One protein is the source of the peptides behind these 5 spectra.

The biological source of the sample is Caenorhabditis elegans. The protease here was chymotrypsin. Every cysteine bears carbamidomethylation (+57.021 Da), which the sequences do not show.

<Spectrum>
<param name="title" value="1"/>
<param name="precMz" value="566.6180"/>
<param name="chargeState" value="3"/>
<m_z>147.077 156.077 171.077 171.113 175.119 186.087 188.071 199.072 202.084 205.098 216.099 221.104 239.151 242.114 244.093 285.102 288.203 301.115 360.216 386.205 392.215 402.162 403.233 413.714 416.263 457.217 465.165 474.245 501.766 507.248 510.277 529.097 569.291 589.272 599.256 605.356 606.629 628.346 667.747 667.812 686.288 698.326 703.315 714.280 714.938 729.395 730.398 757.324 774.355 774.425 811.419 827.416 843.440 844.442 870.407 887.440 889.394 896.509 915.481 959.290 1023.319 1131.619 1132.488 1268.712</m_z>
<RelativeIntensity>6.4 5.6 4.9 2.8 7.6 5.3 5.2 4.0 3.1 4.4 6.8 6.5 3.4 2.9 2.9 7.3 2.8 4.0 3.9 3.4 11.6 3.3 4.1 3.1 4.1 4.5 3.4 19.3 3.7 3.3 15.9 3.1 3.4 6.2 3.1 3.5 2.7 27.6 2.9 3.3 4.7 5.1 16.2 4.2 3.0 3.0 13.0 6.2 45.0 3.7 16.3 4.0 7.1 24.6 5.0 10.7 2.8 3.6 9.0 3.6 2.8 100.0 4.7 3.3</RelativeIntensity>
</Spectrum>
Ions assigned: 175.119 (y1 +R), 474.245 (y4 +QGN), 589.272 (y5 +D), 703.315 (y6 +N), 774.355 (y7 +A), 887.440 (y8 +I), 285.102 (b2 +M[Oxidation]H), 569.291 (b5 +GKV), 698.326 (b6 +E), 811.419 (b7 +I), 457.217 (y4-NH3), 686.288 (y6-NH3), 757.324 (y7-NH3), 870.407 (y8-NH3), 221.104 (b2-CH4SO), 301.115 (internal AND)
Proposed peptide: M[Oxidation]HGKVEIIANDQGNR [high]

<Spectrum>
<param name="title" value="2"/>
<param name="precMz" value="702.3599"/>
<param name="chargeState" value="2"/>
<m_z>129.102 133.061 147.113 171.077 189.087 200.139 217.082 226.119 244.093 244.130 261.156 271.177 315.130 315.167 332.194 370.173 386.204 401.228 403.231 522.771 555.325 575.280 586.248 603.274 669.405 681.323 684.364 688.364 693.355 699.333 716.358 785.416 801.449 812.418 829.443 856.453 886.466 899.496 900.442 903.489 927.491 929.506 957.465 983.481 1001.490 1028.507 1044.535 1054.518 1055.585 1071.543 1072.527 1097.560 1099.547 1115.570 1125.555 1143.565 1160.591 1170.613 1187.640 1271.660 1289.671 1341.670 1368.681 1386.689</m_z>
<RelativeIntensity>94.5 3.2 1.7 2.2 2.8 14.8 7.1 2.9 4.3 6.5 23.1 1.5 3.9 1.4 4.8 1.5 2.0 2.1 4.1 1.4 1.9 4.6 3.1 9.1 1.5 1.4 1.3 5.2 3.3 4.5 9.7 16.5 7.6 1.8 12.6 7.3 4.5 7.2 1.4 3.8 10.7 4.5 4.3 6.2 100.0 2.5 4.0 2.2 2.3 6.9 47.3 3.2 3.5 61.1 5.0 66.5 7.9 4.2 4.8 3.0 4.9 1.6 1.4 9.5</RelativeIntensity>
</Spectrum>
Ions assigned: 133.061 (y1 +N), 261.156 (y2 +K), 332.194 (y3 +A), 403.231 (y4 +A), 575.280 (y6 +GD), 688.364 (y7 +I), 801.449 (y8 +L), 401.228 (y8²⁺), 1187.640 (y11 +TER), 217.082 (b2 +TD), 603.274 (b5 +TER), 716.358 (b6 +L), 829.443 (b7 +I), 886.466 (b8 +G), 1001.490 (b9 +D), 1072.527 (b10 +A), 1143.565 (b11 +A), 1271.660 (b12 +K), 244.130 (y2-NH3), 315.167 (y3-NH3), 386.204 (y4-NH3), 1170.613 (y11-NH3), 586.248 (b5-NH3), 699.333 (b6-NH3), 812.418 (b7-NH3), 983.481 (b9-H2O), 1054.518 (b10-H2O), 1125.555 (b11-H2O), 189.087 (a2), 1044.535 (a10), 1115.570 (a11), 693.355 (parent-H2O²⁺), 200.139 (internal AK), 244.093 (internal GDA), 271.177 (internal AAK), 315.130 (internal GDAA)
Proposed peptide: TDTERLIGDAAKN [high]

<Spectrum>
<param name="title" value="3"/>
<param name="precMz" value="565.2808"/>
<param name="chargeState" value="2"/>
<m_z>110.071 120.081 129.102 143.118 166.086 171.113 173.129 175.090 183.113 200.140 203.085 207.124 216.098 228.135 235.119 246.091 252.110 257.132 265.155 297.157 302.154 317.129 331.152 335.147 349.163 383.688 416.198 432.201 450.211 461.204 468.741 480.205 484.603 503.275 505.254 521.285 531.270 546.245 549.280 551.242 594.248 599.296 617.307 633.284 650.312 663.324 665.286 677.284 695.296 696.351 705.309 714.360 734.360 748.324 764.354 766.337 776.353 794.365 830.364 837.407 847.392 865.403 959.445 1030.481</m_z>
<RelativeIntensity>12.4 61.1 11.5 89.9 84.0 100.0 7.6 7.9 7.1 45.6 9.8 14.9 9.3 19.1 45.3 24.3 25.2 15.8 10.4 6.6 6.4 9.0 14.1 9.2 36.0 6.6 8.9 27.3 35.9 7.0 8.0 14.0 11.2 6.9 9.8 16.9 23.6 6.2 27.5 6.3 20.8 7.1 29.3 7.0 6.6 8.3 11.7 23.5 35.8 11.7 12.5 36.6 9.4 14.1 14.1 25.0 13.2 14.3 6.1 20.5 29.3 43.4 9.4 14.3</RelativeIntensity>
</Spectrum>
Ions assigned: 166.086 (y1 +F), 265.155 (y2 +V), 617.307 (y5 +HNT), 714.360 (y6 +P), 959.445 (y8 +MN), 1030.481 (y9 +A), 171.113 (b2 +VA), 302.154 (b3 +M), 416.198 (b4 +N), 650.312 (b6 +PH), 764.354 (b7 +N), 865.403 (b8 +T), 599.296 (y5-H2O), 696.351 (y6-H2O), 633.284 (b6-NH3), 847.392 (b8-H2O), 143.118 (a2), 837.407 (a8), 175.090 (internal AM-CO), 203.085 (internal AM), 207.124 (internal PH-CO), 216.098 (internal NT), 235.119 (internal PH), 246.091 (internal MN), 252.110 (internal HN), 317.129 (internal AMN), 349.163 (internal NPH), 450.211 (internal PHNT), 480.205 (internal MNPH), 549.280 (internal PHNTV), 110.071 (imm. H), 120.081 (imm. F)
Proposed peptide: VAMNPHNTVF [fairly high]

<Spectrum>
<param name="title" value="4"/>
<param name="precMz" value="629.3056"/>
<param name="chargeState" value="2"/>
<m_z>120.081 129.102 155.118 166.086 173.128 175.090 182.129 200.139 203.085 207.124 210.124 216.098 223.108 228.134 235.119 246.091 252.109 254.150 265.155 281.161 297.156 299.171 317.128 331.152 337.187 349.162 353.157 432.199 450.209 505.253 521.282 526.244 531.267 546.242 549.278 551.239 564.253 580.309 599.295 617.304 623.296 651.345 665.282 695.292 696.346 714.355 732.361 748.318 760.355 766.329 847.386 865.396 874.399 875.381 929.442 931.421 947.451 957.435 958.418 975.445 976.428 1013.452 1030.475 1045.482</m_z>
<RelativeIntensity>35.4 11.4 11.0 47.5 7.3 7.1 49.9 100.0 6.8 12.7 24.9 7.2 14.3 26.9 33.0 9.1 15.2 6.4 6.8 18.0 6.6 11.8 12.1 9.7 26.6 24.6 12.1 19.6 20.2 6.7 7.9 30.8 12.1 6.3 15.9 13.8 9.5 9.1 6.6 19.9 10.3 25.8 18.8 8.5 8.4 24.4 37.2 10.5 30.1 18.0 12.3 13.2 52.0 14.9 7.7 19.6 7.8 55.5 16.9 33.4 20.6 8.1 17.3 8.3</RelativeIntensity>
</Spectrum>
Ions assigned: 166.086 (y1 +F), 265.155 (y2 +V), 617.304 (y5 +HNT), 714.355 (y6 +P), 1030.475 (y9 +AMN), 228.134 (b2 +QV), 299.171 (b3 +A), 599.295 (y5-H2O), 696.346 (y6-H2O), 1013.452 (y9-NH3), 210.124 (b2-H2O), 281.161 (b3-H2O), 526.244 (b5-H2O), 623.296 (b6-H2O), 760.355 (b7-H2O), 874.399 (b8-H2O), 875.381 (b8-NH3), 975.445 (b9-H2O), 976.428 (b9-NH3), 200.139 (a2), 175.090 (internal AM-CO), 203.085 (internal AM), 207.124 (internal PH-CO), 216.098 (internal NT), 235.119 (internal PH), 246.091 (internal MN), 252.109 (internal HN), 317.128 (internal AMN), 349.162 (internal NPH), 353.157 (internal HNT), 450.209 (internal PHNT), 549.278 (internal PHNTV), 120.081 (imm. F)
Proposed peptide: QVAMNPHNTVF [high]

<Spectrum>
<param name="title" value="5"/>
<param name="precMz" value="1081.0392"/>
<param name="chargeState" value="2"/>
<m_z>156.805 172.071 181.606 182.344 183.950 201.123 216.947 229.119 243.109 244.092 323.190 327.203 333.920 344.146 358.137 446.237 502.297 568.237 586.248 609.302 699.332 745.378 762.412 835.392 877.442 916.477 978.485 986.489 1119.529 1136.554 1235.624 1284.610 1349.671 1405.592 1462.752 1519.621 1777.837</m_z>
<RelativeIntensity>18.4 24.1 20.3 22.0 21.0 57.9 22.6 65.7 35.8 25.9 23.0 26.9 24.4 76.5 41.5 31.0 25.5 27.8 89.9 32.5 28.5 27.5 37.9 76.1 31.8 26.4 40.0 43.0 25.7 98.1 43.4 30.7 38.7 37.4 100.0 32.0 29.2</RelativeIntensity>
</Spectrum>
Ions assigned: 446.237 (y4), 762.412 (y7 +KST), 877.442 (y8 +D), 978.485 (y9 +T), 1136.554 (y11 +SA), 1235.624 (y12 +V), 1349.671 (y13 +N), 1462.752 (y14 +L), 229.119 (b2 +DI), 344.146 (b3 +D), 586.248 (b6 +ANG), 699.332 (b7 +I), 243.109 (y2-H2O), 244.092 (y2-NH3), 745.378 (y7-NH3), 1119.529 (y11-NH3), 568.237 (b6-H2O), 201.123 (a2), 172.071 (internal NG), 327.203 (internal LNV), 358.137 (internal DANG)
Proposed peptide: DIDANGILNVSATDKSTGKQN [high]

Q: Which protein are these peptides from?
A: Heat shock protein hsp-1 (hsp-1, P09446).

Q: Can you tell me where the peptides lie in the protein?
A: MHGKVEIIANDQGNR (22-36), TDTERLIGDAAKN (45-57), QVAMNPHNTVF (58-68), VAMNPHNTVF (59-68), DIDANGILNVSATDKSTGKQN (480-500).

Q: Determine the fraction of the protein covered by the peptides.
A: Coverage 9% (60/640 residues).